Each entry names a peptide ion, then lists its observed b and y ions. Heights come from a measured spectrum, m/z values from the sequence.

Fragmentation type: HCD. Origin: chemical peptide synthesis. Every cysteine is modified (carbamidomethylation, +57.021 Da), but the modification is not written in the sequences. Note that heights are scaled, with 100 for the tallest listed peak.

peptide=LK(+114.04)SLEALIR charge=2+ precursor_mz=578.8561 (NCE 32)
175.119 / 8 = y1; 288.203 / 2 = y2; 356.229 / 9 = b2; 401.287 / 3 = y3; 443.261 / 5 = b3;
472.324 / 9 = y4; 522.314 / 16 = y8++; 556.345 / 1 = b4; 601.367 / 8 = y5; 714.451 / 14 = y6;
756.425 / 1 = b6; 801.483 / 100 = y7; 869.509 / 1 = b7; 1043.621 / 6 = y8

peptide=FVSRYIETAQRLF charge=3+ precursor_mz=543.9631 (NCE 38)
166.086 / 9 = y1; 245.642 / 2 = b4++; 247.144 / 9 = b2; 279.170 / 3 = y2; 327.174 / 1 = b5++;
435.271 / 9 = y3; 490.277 / 14 = b4; 563.330 / 28 = y4; 634.367 / 31 = y5; 648.857 / 2 = y10++;
653.341 / 15 = b5; 676.359 / 3 = b11++; 692.373 / 100 = y11++; 732.902 / 11 = b12++; 735.415 / 38 = y6;
741.907 / 34 = y12++; 766.425 / 8 = b6; 864.457 / 18 = y7; 895.467 / 10 = b7; 977.541 / 4 = y8;
996.515 / 1 = b8; 1140.605 / 5 = y9

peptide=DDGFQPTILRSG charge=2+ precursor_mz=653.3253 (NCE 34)
231.061 / 15 = b2; 288.083 / 39 = b3; 319.172 / 7 = y3; 372.224 / 3 = y7++; 432.257 / 13 = y4;
435.151 / 9 = b4; 545.341 / 4 = y5; 563.210 / 2 = b5; 646.388 / 6 = y6; 743.441 / 100 = y7;
871.500 / 15 = y8; 1018.568 / 1 = y9; 1075.589 / 1 = y10

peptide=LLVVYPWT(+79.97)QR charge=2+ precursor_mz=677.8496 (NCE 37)
175.119 / 11 = y1; 227.175 / 100 = b2; 303.178 / 13 = y2; 326.244 / 30 = b3; 384.165 / 7 = y5++;
767.324 / 14 = y5; 930.387 / 8 = y6; 1029.455 / 5 = y7; 1128.524 / 4 = y8

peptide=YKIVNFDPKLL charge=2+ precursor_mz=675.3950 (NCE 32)
245.186 / 16 = y2; 292.166 / 53 = b2; 373.281 / 10 = y3; 405.250 / 35 = b3; 470.334 / 100 = y4;
504.318 / 18 = b4; 585.361 / 5 = y5; 593.863 / 5 = y10++; 609.848 / 11 = b10++; 618.361 / 5 = b5;
732.429 / 4 = y6; 765.429 / 8 = b6; 846.472 / 18 = y7; 880.456 / 72 = b7; 945.540 / 27 = y8;
1058.625 / 30 = y9; 1105.604 / 10 = b9